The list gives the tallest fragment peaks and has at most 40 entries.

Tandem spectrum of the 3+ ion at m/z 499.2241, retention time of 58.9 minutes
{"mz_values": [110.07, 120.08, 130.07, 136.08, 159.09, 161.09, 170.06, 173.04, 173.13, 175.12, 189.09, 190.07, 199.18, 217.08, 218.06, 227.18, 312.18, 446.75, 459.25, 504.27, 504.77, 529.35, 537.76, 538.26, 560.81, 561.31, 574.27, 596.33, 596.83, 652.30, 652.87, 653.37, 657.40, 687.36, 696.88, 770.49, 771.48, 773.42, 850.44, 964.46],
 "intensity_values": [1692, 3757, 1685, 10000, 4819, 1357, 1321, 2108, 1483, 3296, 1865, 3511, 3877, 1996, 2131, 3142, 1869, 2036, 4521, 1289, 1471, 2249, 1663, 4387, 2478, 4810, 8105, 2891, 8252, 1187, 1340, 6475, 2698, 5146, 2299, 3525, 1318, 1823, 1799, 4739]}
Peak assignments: 175.12 y1+ +R, 312.18 y2+ +H, 459.25 y3+ +F, 574.27 y4+ +D, 687.36 y5+ +L, 964.46 y7+ +NY, 218.06 b2+ +NC, 537.76 y8-H2O++, 538.26 y8-NH3++, 190.07 a2+, 110.07 Imm-H, 120.08 Imm-F, 136.08 Imm-Y, 159.09 Imm-W
First choice: NCWQNYLDFHR
Match probability: 99%
Mods: none | Calculated mass: 1494.6463 Da | Mass error: +2.8 ppm | Bond coverage: 7 of 10 | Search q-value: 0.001 | Taxon: Mus musculus | Order not fixed by the main ion series: N1-C2, W3-Q4, N5-Y6

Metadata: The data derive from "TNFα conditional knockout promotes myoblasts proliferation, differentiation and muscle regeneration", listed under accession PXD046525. Source species: Mus musculus. Sample conditions: material: primary myoblasts; genotype: floxed control (Tnf flox); time: 2 days differentiation; extract: cytoplasmic protein fraction. Proteins were cut into peptides with trypsin. Acquisition details: instrument Orbitrap Exploris 480, fragmentation HCD.